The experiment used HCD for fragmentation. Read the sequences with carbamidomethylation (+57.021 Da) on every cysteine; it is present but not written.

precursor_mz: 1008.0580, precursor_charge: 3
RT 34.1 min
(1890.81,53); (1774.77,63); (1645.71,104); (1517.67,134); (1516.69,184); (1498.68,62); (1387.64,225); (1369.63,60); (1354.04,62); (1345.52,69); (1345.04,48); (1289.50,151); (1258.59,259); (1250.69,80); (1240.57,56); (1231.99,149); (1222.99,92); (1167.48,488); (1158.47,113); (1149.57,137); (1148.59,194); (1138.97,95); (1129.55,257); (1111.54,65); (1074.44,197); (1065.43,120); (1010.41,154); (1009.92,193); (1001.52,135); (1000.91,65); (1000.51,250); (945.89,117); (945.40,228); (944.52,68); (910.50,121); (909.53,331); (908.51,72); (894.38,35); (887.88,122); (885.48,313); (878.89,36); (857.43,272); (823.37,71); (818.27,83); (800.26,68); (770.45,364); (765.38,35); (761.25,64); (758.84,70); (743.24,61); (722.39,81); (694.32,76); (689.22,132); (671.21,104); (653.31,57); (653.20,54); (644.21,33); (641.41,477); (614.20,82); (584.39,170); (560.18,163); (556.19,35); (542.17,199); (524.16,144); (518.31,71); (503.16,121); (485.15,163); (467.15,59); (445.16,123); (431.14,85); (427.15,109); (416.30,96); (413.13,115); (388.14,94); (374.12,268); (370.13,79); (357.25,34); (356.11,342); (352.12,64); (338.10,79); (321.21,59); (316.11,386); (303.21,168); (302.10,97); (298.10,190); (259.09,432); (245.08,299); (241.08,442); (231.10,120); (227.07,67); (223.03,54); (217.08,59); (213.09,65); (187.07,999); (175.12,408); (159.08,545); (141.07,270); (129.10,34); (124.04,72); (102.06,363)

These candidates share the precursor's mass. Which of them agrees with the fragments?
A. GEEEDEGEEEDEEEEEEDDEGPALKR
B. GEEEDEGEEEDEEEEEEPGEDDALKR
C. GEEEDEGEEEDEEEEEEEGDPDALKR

GEEEDEGEEEDEEEEEEDDEGPALKR, labeled A. The b and y ions that match come to 32 for A, 27 for B and 27 for C.

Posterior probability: 99%
Matched peaks: 102.06 = imm E, 159.08 = a2, 175.12 = y1, 187.07 = b2, 217.08 = int ED-CO, 227.07 = int ED-H2O, 231.10 = int EE-CO, 241.08 = int EE-H2O, 245.08 = int ED, 259.09 = int EE, 298.10 = b3-H2O, 302.10 = int DEG, 303.21 = y2, 316.11 = b3, 321.21 = y6++, 356.11 = int EED-H2O, 370.13 = int EEE-H2O, 374.12 = int EED, 388.14 = int EEE, 416.30 = y3, 427.15 = b4-H2O, 431.14 = int EDEG, 445.16 = b4, 503.16 = int EEED, 542.17 = b5-H2O, 560.18 = b5, 584.39 = y5, 641.41 = y6, 671.21 = b6-H2O, 689.22 = b6, 694.32 = y12++, 758.84 = y13++, 770.45 = y7, 823.37 = y14++, 878.89 = y15-H2O++, 885.48 = y8, 887.88 = y15++, 945.40 = y16++, 1000.51 = y9, 1000.91 = y17-H2O++, 1009.92 = y17++, 1065.43 = y18-H2O++, 1074.44 = y18++, 1111.54 = y10-H2O, 1129.55 = y10, 1138.97 = y19++, 1158.47 = y20-H2O++, 1167.48 = y20++, 1222.99 = y21-H2O++, 1231.99 = y21++, 1240.57 = y11-H2O, 1258.59 = y11, 1289.50 = y22++, 1345.04 = y23-H2O++, 1345.52 = y23-NH3++, 1354.04 = y23++, 1369.63 = y12-H2O, 1387.64 = y12, 1498.68 = y13-H2O, 1516.69 = y13, 1645.71 = y14, 1774.77 = y15